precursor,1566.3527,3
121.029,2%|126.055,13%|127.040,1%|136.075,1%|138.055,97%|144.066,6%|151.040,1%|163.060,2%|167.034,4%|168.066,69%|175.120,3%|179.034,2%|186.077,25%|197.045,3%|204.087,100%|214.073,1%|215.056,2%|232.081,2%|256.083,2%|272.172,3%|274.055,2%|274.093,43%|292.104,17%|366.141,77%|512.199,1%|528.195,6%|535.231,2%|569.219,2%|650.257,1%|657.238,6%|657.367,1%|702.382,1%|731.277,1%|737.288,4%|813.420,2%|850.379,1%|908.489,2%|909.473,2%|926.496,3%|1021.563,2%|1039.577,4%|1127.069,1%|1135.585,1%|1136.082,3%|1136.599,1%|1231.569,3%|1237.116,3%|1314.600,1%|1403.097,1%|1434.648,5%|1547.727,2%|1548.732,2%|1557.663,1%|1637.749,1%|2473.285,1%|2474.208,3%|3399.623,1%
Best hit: IESINQQLLPLGN[+2424.8671]ISDNMDR selected as M+2
Assignment confidence: probable, 90%
Chemical formula: C188H312N34O101S | Theoretical neutral mass: 4694.0044 Da | Share of listed intensity explained: 87% | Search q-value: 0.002 | Organism: Homo sapiens | Measured neutral mass: 4696.036 Da (M+2 peak) | Order not fixed by the main ion series: I1-Q7, P10-N13, N17-D19
Fragment matches: 138.055 is HexNAc fragment | 144.066 is HexNAc fragment | 168.066 is HexNAc-2H2O | 175.120 is y1 | 186.077 is HexNAc-H2O | 204.087 is HexNAc | 274.093 is NeuAc-H2O | 292.104 is NeuAc | 366.141 is HexHexNAc | 512.199 is HexHexNAcFuc | 528.195 is Hex2HexNAc | 535.231 is y4 | 650.257 is y5 | 657.238 is HexHexNAcNeuAc | 737.288 is y6 | 813.420 is b7 | 850.379 is y7 | 908.489 is b8-H2O | 909.473 is b8-NH3 | 926.496 is b8 | 1021.563 is b9-H2O | 1039.577 is b9 | 1135.585 is Y0(2+) | 1136.082 is Y0(2+) 13C | 1231.569 is y11 | 1237.116 is Y1(2+)

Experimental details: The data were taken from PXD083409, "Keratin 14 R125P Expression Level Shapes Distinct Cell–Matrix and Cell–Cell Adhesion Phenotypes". Biological source: Homo sapiens. Sample details: material: integrin adhesion complexes from keratinocytes; time: 72 h culture; extract: DTBP-crosslinked integrin adhesion complex isolation, in-gel trypsin digestion. enzyme=trypsin. Spectra were acquired on Q Exactive HF.